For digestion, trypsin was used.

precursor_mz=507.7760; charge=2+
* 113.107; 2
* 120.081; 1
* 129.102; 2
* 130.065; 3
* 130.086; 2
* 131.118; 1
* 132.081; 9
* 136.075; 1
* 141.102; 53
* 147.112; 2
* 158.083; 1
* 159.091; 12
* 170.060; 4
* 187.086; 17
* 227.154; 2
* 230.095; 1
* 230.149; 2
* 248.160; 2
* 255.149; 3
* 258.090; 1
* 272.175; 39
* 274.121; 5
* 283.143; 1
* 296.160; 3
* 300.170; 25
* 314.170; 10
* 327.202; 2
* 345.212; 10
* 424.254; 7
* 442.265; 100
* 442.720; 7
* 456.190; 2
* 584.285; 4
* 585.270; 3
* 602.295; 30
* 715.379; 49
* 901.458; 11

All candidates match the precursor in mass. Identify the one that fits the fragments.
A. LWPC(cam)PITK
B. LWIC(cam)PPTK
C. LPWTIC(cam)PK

Answer: B

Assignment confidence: high, 99%
Fragment annotation:
129.102 → y1-18
130.086 → y1-17
147.112 → y1
159.091 → immonium W
230.095 → internal C(cam)P-28
230.149 → y2-18
248.160 → y2
258.090 → internal C(cam)P
272.175 → a2
274.121 → internal IC(cam)
296.160 → internal PPT
300.170 → b2
327.202 → y3-18
345.212 → y3
424.254 → y4-18
442.265 → y4
442.720 → y7-17^2+
456.190 → internal C(cam)PPT
584.285 → y5-18
585.270 → y5-17
602.295 → y5
715.379 → y6
901.458 → y7